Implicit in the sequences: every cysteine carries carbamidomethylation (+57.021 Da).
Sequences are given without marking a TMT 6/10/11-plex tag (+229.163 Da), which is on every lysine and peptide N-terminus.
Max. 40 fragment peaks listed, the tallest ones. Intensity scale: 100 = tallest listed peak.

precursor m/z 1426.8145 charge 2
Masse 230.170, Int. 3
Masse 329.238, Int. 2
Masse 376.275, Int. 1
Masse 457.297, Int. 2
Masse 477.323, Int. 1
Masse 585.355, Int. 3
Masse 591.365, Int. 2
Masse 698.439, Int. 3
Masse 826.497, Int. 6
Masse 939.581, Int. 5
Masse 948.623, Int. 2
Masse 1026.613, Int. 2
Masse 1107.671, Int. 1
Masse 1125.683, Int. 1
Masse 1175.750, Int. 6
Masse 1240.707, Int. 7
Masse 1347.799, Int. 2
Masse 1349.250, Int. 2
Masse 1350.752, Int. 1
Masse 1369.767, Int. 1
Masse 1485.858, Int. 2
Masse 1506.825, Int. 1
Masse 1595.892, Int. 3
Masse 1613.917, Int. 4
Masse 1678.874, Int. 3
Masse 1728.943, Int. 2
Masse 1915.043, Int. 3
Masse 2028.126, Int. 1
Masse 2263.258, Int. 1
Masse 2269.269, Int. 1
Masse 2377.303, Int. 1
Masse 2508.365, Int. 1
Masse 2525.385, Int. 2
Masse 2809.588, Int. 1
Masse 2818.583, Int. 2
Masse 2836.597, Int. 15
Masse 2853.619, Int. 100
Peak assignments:
m/z 230.17: cleaved tag
m/z 329.24: b1
m/z 376.28: y1
m/z 457.30: b2
m/z 477.32: y2
m/z 585.36: b3
m/z 591.37: y3
m/z 698.44: b4
m/z 826.50: b5
m/z 939.58: b6
m/z 948.62: y4
m/z 1026.61: b7
m/z 1107.67: b8-H2O
m/z 1125.68: b8
m/z 1175.75: y6
m/z 1240.71: b9
m/z 1347.80: y8
m/z 1350.75: b10-H2O
m/z 1595.89: y10-NH3
Top candidate: VQQLQISVDQHGDNLKNTK (confident)
Chemical formula: C115[13C]12H213N32[15N]3O38
Calculated monoisotopic mass: 2851.6124 Da
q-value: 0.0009
From protein: Keratin, type II cytoskeletal 4 (KRT4, P19013)
Position in protein: 334-352
Residues whose order the peaks leave open: Q10-H11, G12-D13, N14-L15

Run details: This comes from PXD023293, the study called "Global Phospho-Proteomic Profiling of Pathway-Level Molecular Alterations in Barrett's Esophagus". In terms of species, the sample is from Homo sapiens. Experimental condition: material: esophageal biopsy; multiplexed: Barrett's esophagus, paired adjacent normal and non-Barrett's control biopsies. The digest was prepared with trypsin. These spectra were measured on Q Exactive HF-X. Peaks come from MaxQuant's processed lists, in which most multiply charged fragments are given as 1+.